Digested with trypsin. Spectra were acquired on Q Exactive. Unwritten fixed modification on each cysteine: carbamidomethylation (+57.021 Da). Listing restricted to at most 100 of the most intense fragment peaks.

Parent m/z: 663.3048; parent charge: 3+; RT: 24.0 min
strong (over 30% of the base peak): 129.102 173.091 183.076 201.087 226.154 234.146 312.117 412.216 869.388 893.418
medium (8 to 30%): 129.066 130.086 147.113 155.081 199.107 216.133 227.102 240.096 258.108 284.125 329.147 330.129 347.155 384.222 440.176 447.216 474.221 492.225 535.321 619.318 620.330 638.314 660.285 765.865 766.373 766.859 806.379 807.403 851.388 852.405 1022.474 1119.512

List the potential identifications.
EAEQPKGEPESGEKEESK
Conf.: 99%

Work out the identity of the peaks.
y1 +K 147.113, y2 +S 234.146, y4 +EE 492.225, y5 +K 620.330, y7 +GE 806.379, y8 +S 893.418, y8++ 447.216, y9 +E 1022.474, y10 +P 1119.512, y14++ 765.865, b2 +EA 201.087, b3 +E 330.129, b8 869.388, y1-H2O 129.102, y1-NH3 130.086, y2-H2O 216.133, y4-H2O 474.221, b2-H2O 183.076, b3-H2O 312.117, b4-H2O 440.176, b8-H2O 851.388, a2 173.091, EP-CO internal 199.107, PK internal 226.154, EP internal 227.102, EQ-H2O internal 240.096, EQ internal 258.108, GEP internal 284.125, AEQ internal 329.147, PKGE internal 412.216, PKGEPE internal 638.314, y14++ isotope 766.373

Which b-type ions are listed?
b2, b3 and b8.

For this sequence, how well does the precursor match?
The computed m/z is 663.3079; the error is therefore -4.6 ppm.

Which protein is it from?
Heterochromatin protein 1-binding protein 3 (Hp1bp3, Q6P747), residues 92 to 109.